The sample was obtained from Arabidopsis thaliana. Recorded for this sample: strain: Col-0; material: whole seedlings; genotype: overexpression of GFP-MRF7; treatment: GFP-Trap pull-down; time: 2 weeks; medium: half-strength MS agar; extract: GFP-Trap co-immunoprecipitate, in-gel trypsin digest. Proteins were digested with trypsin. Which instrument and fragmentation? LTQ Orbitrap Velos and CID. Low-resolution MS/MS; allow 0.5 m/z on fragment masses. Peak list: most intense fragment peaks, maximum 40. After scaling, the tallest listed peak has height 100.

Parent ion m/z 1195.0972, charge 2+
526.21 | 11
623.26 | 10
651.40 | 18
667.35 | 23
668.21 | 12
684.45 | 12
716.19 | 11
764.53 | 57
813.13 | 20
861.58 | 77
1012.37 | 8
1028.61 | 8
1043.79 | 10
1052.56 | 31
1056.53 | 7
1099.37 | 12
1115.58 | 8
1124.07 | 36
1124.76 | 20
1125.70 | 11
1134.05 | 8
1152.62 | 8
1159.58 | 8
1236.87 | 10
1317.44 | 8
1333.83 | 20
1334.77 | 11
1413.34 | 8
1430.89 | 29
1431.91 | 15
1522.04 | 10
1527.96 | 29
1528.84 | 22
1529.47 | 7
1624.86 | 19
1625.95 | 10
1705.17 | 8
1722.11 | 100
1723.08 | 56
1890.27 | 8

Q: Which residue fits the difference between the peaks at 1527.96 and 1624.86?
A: The two peaks differ by 96.90; this matches proline (P), residue mass 97.05.

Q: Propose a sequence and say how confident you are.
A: AAPQDNAPPPPPPSPSPSPSPQGAK
Confidence in the match: very high, 99%

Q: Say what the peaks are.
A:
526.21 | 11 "?"
623.26 | 10 "?"
651.40 | 18 "b7-NH3"
667.35 | 23 "y7-NH3 or y14²⁺"
668.21 | 12 "?"
684.45 | 12 "y7"
716.19 | 11 "y15²⁺"
764.53 | 57 "y16²⁺"
813.13 | 20 "y17²⁺"
861.58 | 77 "y18²⁺"
1012.37 | 8 "?"
1028.61 | 8 "a11"
1043.79 | 10 "?"
1052.56 | 31 "y11"
1056.53 | 7 "b11"
1099.37 | 12 "?"
1115.58 | 8 "?"
1124.07 | 36 "y23²⁺"
1124.76 | 20 "?"
1125.70 | 11 "?"
1134.05 | 8 "?"
1152.62 | 8 "?"
1159.58 | 8 "y24²⁺"
1236.87 | 10 "y13"
1317.44 | 8 "?"
1333.83 | 20 "y14"
1334.77 | 11 "y14+i"
1413.34 | 8 "?"
1430.89 | 29 "y15"
1431.91 | 15 "y15+i"
1522.04 | 10 "b16"
1527.96 | 29 "y16"
1528.84 | 22 "y16+i"
1529.47 | 7 "?"
1624.86 | 19 "y17"
1625.95 | 10 "y17+i"
1705.17 | 8 "y18-NH3"
1722.11 | 100 "y18"
1723.08 | 56 "y18+i"
1890.27 | 8 "?"

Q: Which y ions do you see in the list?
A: y7, y11, y13, y14, y15, y16, y17, y18, y23 and y24.